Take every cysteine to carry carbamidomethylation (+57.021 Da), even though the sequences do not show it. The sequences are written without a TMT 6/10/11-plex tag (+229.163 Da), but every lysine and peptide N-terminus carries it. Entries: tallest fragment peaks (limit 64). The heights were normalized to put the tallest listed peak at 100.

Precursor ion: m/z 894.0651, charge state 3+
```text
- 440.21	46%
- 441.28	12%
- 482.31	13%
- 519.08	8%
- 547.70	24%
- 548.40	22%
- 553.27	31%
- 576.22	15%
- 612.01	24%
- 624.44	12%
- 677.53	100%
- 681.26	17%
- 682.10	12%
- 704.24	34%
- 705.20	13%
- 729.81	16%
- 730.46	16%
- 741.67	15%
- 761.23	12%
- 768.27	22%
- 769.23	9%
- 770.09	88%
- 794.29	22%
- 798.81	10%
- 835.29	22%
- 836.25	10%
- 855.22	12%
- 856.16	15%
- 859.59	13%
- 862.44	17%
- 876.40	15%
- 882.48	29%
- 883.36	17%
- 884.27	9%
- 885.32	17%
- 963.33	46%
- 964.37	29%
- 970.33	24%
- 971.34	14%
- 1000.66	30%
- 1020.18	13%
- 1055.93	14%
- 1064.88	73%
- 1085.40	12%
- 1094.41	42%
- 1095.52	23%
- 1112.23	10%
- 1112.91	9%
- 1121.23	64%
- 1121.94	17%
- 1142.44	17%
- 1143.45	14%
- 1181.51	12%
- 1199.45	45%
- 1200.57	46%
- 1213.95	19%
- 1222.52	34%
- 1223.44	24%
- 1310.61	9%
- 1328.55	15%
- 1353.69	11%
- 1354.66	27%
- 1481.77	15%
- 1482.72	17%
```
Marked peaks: 440.21 y4, 553.27 y5 +L, 681.26 y7 +GA, 768.27 y8 +S, 883.36 y9 +D, 970.33 y10 +S, 1085.40 y11 +D, 1142.44 y12 +G, 1199.45 y13 +G, 729.81 y15++ +MQ, 794.29 y16++ +Q, 859.59 y17++ +M, 576.22 b3 +M[Oxidation]QA, 704.24 b4 +Q, 835.29 b5 +M, 963.33 b6 +Q, 1094.41 b7 +M, 1222.52 b8 +Q, 770.09 b11++ +MQG, 798.81 b12++ +G, 1000.66 b16++, 1064.88 b18++ +GA, 1121.23 b19++ +L, 1213.95 b21++ +GQ, 441.28 y4 isotope, 705.20 b4 isotope, 769.23 y8 isotope, 836.25 b5 isotope, 884.27 y9 isotope, 964.37 b6 isotope, 971.34 y10 isotope, 1095.52 b7 isotope, 1143.45 y12 isotope, 1223.44 b8 isotope
Rank 1: M[Oxidation]QAQMQMQMQGGDSDSGALGQHV
Probability: 95%
Modifications: oxidation on M1; Elemental formula: C103[13C]4H175N32[15N]O39S4; Precursor mass error: +0.8 ppm; Share of listed intensity explained: 61%; Bond coverage: 16 of 22; Protein: Septin-2 (Septin2, P42208); Position in protein: 339-361; Protein's organism: Mus musculus; Measured neutral mass: 2679.173 Da

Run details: The biological material was derived from Mus musculus. Liver proteomes from male and female mice of 58 Collaborative Cross inbred strains were profiled to study genetic and sex regulation of protein abundance and map protein QTLs. Samples were multiplexed in twelve TMT11plex sets with a pooled reference channel, each fractionated before LC-MS/MS. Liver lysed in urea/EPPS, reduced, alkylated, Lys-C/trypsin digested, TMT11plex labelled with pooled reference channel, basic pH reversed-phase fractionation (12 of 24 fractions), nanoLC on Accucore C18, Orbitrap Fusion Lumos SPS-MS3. The sample: material: liver; strain: Collaborative Cross inbred strains (mixed); mixed: 10 Collaborative Cross mice of both sexes plus pooled reference channel. Enzymatic digestion was performed using trypsin. Tandem mass spectra were obtained on Orbitrap Fusion Lumos by means of CID fragmentation. Expect fragment mass errors of up to 0.5 m/z.